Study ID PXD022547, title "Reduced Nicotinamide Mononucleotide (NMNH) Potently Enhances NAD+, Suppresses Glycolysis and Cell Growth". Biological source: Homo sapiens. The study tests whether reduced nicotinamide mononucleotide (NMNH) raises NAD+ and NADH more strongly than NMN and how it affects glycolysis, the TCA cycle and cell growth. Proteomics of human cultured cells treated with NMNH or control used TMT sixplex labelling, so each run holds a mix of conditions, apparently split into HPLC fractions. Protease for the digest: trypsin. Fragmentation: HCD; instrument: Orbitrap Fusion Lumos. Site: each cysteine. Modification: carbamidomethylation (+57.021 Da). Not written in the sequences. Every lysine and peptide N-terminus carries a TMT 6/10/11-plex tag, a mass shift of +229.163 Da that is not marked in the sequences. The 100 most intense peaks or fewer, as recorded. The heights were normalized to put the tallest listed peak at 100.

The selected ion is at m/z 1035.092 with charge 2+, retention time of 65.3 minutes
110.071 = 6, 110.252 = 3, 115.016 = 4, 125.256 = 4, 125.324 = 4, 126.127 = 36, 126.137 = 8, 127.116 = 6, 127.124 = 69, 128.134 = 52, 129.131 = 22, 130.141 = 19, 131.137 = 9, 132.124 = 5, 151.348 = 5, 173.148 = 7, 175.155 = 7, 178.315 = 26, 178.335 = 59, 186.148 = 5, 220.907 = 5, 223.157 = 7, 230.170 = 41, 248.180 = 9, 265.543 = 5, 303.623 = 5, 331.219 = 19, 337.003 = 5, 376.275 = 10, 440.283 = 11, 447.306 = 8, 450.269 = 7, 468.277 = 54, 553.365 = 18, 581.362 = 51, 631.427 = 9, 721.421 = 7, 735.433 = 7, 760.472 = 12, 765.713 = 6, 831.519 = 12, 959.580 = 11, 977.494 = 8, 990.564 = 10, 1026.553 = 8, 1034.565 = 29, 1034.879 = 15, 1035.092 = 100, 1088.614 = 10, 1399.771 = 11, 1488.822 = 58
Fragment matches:
- imm H, 110.071
- tag reporter, 126.127
- tag reporter, 126.137
- tag reporter, 127.124
- tag reporter, 128.134
- tag reporter, 129.131
- tag reporter, 130.141
- tag reporter, 131.137
- whole tag, 230.170
- b1, 331.219
- a2, 440.283
- y2, 447.306
- b2-H2O, 450.269
- b2, 468.277
- a3, 553.365
- b3, 581.362
- y4, 631.427
- b5, 735.433
- y5, 760.472
- y6, 831.519
- y7, 959.580
- b14++, 990.564
- precursor++, 1035.092
- y8, 1088.614
- y12, 1488.822
Ranked matches:
  THLPGFVEQAEALKA (confidence 99%)
Mods: only the fixed ones
Formula: C89[13C]8H155N21[15N]2O26
Monoisotopic mass: 2068.1723 Da
Bond coverage: 11 of 14
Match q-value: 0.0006
Protein match: Peroxiredoxin-5, mitochondrial (PRDX5, P30044)
Taxon: Homo sapiens
Precursor neutral mass: 2068.169 Da
Termini: one end was not made by the enzyme